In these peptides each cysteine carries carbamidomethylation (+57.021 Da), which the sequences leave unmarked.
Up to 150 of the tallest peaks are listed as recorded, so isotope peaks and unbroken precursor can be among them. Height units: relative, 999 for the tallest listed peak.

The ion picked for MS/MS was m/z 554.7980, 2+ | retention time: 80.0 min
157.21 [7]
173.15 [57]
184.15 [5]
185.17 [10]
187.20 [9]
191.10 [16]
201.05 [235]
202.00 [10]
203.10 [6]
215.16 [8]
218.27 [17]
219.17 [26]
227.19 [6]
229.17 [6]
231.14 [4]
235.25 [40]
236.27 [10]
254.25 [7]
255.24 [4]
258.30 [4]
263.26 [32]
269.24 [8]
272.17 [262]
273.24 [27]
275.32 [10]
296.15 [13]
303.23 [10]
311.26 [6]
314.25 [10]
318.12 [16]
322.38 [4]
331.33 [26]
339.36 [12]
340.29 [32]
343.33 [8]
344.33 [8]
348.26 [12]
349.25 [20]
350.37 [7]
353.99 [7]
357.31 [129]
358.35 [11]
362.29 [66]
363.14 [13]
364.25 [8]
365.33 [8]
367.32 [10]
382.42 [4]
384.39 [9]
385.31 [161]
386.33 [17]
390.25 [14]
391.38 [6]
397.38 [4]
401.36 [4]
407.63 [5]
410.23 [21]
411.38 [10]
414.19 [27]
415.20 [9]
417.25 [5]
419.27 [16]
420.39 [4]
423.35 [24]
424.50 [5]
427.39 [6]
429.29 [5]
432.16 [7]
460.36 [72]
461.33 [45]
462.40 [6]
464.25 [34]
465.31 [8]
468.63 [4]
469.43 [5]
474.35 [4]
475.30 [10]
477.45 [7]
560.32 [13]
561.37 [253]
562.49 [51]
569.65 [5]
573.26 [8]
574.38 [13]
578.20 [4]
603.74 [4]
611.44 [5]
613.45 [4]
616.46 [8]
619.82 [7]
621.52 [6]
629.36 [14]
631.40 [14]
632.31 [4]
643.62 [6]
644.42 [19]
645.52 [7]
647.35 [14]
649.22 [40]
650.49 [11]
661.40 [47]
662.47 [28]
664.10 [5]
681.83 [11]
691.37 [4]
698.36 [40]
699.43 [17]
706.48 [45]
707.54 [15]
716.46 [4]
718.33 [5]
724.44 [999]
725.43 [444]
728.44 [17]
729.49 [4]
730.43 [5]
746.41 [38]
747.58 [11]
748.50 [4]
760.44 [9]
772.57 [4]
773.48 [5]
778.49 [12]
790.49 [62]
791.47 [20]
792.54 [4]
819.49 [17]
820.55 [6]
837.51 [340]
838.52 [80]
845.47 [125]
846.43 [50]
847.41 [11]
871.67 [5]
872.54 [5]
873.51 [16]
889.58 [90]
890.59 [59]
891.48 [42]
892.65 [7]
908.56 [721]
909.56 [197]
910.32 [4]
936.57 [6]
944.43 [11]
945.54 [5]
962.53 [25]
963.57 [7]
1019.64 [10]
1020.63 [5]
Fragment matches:
724.44: y(6)
908.56: y(8)
725.43: y(6) 13C
837.51: y(7)
272.17: b(3)
561.37: y(5)
201.05: b(2)
909.56: y(8) 13C
385.31: b(4)
357.31: a(4)
838.52: y(7) 13C
460.36: y(4)
173.15: a(2)
562.49: y(5) 13C
706.48: y(6)-H2O
649.22: b(6)
331.33: y(3)
962.53: b(9)
386.33: b(4) 13C
707.54: y(6)-H2O 13C
963.57: b(9) 13C
Candidates, best first:
- AEALYTEIAK 99%
PTMs: none; Formula: C50H81N11O17; Calculated monoisotopic mass: 1107.5812 Da; Error: +0.2 ppm; Share of listed intensity explained: 69%; Bond coverage: 7 of 9; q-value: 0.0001; Source protein: Tetratricopeptide repeat-like domain-containing protein (B9G79_08960, A0A1Z3N895); Protein positions: 231-240

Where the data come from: Sample details: organism: Bdellovibrio bacteriovorus; material: cells; extract: sucrose gradient top fraction (soluble cytosolic proteins); method: LTQ Orbitrap Velos, CID, 120 min stepped gradient. Enzyme used for proteolysis: trypsin. Precursor fragmentation: CID. Low-resolution MS/MS; allow 0.5 m/z on fragment masses.